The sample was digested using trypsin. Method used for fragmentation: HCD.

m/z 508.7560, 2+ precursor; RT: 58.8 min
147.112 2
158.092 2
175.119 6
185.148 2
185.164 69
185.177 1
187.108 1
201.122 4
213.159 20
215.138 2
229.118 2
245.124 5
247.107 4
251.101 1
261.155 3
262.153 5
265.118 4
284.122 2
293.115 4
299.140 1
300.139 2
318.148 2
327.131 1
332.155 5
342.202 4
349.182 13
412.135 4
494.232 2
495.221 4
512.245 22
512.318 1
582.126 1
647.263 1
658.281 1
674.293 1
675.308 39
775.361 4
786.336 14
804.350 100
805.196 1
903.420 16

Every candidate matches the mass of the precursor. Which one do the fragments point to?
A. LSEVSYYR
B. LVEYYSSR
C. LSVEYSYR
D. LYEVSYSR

Pick B, LVEYYSSR. Matched fragment ions of the b and y series: 3 for A, 9 for B, 3 for C and 4 for D.

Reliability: near certain, 99%
Peak assignments: 175.119 is y1, 262.153 is y2, 349.182 is y3, 512.245 is y4, 675.308 is y5, 804.350 is y6, 903.420 is y7, 213.159 is b2, 342.202 is b3, 158.092 is y1-NH3, 245.124 is y2-NH3, 332.155 is y3-NH3, 494.232 is y4-H2O, 495.221 is y4-NH3, 658.281 is y5-NH3, 786.336 is y6-H2O, 185.164 is a2, 201.122 is internal VE-CO, 229.118 is internal VE, 251.101 is internal YS, 265.118 is internal EY-CO, 293.115 is internal EY, 299.140 is internal YY-CO, 327.131 is internal YY